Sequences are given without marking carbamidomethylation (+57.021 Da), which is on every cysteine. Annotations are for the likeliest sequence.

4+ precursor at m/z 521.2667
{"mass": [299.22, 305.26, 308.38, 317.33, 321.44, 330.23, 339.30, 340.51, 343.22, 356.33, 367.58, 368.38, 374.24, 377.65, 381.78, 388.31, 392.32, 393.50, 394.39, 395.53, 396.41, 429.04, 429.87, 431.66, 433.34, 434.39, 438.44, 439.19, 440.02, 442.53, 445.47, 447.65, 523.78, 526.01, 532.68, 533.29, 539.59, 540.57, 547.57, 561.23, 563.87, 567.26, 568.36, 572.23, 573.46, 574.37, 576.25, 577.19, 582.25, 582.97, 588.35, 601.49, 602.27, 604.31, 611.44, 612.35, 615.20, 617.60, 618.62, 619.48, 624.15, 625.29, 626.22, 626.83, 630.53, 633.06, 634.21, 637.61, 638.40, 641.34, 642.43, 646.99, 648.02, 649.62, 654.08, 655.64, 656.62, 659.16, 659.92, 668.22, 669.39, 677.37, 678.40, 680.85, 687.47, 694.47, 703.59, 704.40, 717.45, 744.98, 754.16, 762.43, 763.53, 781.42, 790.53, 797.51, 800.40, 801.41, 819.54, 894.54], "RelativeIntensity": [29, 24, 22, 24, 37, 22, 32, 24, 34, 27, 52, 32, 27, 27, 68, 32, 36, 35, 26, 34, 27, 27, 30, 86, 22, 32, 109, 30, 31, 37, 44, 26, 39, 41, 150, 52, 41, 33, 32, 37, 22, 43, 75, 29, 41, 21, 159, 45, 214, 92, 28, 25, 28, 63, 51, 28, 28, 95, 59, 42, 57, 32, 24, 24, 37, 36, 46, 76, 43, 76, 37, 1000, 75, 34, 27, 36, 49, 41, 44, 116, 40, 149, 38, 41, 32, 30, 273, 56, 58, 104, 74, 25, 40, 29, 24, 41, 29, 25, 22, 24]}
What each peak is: b12++ (646.99), b13++ (703.59), b11++ (582.25), y6 (576.25), b10++ (532.68), y7 (677.37), b14-H2O++ (744.98), b12+++ (431.66), y6 isotope (577.19), y7 isotope (678.40), y3 (305.26), y8 (790.53)
Suggested sequence: VDHDRVGDLGVELTSPSGTK (confidence 0.99)
Mods: none
Elemental formula: C87H144N26O33
Mass error: -0.6 ppm
Share of listed intensity explained: 39%
Cleavages seen: 6 of 19
Protein: Serine protease (B9G79_16490, A0A1Z3NDM2)
Neutral mass: 2081.038 Da
Order taken from the database: V1-G10, S15-S17, G18-K20

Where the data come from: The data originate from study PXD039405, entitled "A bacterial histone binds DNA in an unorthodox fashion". Recorded for this sample: organism: Bdellovibrio bacteriovorus; material: cells; extract: sucrose gradient top fraction (soluble cytosolic proteins); method: LTQ Orbitrap Velos, CID, 120 min stepped gradient. Digestion of the proteins employed trypsin. The method of fragmentation was CID. Fragments were measured at unit resolution, so match them within 0.5 m/z.